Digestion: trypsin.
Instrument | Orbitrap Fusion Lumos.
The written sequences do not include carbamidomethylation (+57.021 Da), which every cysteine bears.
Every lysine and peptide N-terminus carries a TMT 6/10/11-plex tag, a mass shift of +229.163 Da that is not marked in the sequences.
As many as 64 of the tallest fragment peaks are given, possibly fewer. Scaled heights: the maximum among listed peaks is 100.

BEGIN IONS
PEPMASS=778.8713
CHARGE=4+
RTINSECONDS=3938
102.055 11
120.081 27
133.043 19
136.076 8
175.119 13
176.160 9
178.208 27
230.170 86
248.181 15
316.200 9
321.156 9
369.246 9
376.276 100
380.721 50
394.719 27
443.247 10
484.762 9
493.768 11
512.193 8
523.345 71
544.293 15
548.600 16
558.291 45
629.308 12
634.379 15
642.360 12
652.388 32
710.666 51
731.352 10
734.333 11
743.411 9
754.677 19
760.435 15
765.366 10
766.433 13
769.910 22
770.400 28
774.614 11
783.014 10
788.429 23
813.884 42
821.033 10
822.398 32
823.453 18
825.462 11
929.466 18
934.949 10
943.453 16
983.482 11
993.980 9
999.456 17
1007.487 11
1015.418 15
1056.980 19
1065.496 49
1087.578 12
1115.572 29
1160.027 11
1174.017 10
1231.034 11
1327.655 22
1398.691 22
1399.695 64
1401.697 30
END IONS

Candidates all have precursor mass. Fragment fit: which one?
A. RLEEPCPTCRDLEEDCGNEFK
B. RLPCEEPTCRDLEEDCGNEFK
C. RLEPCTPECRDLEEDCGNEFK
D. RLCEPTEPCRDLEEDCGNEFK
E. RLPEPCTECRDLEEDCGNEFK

Candidate D, RLCEPTEPCRDLEEDCGNEFK.

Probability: 99%
Fragment ions:
- 376.28: y1
- 230.17: whole tag
- 523.35: y2
- 710.67: b15³⁺
- 1065.50: b15²⁺
- 558.29: b7²⁺
- 813.88: b11-NH3²⁺
- 822.40: b11²⁺
- 652.39: y3
- 1115.57: b7
- 120.08: imm F
- 394.72: b4²⁺
- 788.43: b4
- 1056.98: b15-NH3²⁺
- 133.04: imm C(cam)
- 823.45: y5
- 999.46: y14²⁺
- 548.60: b11³⁺
- 943.45: b13²⁺
- 760.44: a4
- 634.38: y3-H2O
- 766.43: y4
- 642.36: b3-NH3
- 1087.58: a7
- 629.31: b13³⁺
- 1231.03: b18²⁺
- 493.77: b6²⁺
- 983.48: y6
- 102.06: imm E
- 774.61: parent-NH3⁴⁺
- 821.03: b18³⁺
- 443.25: b5²⁺
- 783.01: b17³⁺
- 1174.02: b17²⁺
- 934.95: b13-NH3²⁺
- 484.76: b6-H2O²⁺